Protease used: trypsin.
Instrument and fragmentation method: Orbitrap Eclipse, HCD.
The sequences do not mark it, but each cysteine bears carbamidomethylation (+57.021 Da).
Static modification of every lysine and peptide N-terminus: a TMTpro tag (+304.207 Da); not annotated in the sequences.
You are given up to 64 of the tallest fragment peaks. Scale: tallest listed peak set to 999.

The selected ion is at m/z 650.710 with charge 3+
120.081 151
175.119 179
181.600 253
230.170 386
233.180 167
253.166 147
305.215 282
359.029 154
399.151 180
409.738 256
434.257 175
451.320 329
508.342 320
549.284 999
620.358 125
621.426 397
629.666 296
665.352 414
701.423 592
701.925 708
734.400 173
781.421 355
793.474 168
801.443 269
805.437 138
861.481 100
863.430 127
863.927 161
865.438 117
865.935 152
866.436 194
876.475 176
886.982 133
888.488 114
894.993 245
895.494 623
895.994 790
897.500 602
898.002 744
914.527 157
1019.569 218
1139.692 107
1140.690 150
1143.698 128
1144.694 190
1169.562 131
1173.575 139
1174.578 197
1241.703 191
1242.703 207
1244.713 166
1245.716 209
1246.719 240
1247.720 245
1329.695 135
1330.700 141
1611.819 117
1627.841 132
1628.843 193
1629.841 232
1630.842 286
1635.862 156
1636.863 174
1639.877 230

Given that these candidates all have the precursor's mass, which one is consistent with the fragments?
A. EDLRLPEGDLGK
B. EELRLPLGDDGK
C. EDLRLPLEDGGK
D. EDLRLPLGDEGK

The peptide is EDLRLPEGDLGK (A).

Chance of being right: 99%
Peak identities: b2 = 549.284 | y10^2 isotope = 701.925 | y10^2 = 701.423 | b9^2 = 665.352 | y3 = 621.426 | y1 = 451.320 | y2 = 508.342 | cleaved tag = 305.215 | b4-NH3 = 801.443 | b4^2 = 409.738 | y7 = 1019.569 | int PEGD = 399.151 | b1 = 434.257 | y5 = 793.474 | b5-NH3 = 914.527 | b9 isotope = 1330.700 | b9 = 1329.695